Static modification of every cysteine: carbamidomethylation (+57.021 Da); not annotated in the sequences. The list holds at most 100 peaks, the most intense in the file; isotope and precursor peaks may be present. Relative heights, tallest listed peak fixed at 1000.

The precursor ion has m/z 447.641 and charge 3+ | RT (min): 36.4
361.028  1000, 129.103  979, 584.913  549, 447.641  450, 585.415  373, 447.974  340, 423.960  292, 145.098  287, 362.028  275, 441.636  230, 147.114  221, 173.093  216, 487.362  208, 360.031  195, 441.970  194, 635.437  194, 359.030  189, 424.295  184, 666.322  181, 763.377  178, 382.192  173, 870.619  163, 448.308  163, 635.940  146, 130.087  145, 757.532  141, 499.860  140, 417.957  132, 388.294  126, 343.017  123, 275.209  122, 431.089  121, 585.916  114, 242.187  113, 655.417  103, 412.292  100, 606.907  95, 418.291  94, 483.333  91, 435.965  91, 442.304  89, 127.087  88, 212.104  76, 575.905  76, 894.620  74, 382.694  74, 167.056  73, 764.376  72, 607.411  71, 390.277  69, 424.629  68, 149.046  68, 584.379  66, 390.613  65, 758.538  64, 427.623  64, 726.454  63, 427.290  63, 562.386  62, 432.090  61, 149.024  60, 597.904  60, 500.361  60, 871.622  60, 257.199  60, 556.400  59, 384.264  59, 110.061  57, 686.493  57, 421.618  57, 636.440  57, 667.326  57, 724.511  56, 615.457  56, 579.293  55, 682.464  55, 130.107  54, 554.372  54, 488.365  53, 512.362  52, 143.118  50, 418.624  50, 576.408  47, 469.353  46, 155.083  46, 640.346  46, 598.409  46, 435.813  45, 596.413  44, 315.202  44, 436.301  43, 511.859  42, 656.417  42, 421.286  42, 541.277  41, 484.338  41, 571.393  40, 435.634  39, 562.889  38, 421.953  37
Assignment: ATGLKLAAKVIKK, probability 0.99
Modified residues: none
Bonds covered: 12 of 12
Measured neutral mass: 1339.901 Da
Order not fixed by the main ion series: none
Assignments: y1-18 = 129.103, y1-17 = 130.087, y1-18 isotope = 130.107, a2 = 145.098, y1 = 147.114, b2-18 = 155.083, b2 = 173.093, b3-18 = 212.104, y2-18 = 257.199, y2 = 275.209, internal KLAA = 384.264, y3 = 388.294, y11^3 = 390.277, y11^3 isotope = 390.613, internal GLKL = 412.292, y12^3 = 423.960, y12^3 isotope = 424.295, y12^3 2nd isotope = 424.629, y8^2 = 435.813, precursor-18^3 = 441.636, precursor-18^3 isotope = 441.970, precursor-18^3 2nd isotope = 442.304, precursor^3 = 447.641, precursor^3 isotope = 447.974, precursor^3 2nd isotope = 448.308, y4-18 = 469.353, y4 = 487.362, y4 isotope = 488.365, y9^2 = 499.860, y9^2 isotope = 500.361, y10^2 = 556.400, b6 = 584.379, y11^2 = 584.913, y11^2 isotope = 585.415, y11^2 2nd isotope = 585.916, b12^2 = 597.904, b12^2 isotope = 598.409, y5 = 615.457, y12^2 = 635.437, y12^2 isotope = 635.940, y12^2 2nd isotope = 636.440, b7 = 655.417, b7 isotope = 656.417, y6 = 686.493, b8 = 726.454, y7 = 757.532, y7 isotope = 758.538, y8 = 870.619, y8 isotope = 871.622

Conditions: The sample is from Homo sapiens. Digest: trypsin. These are HCD spectra.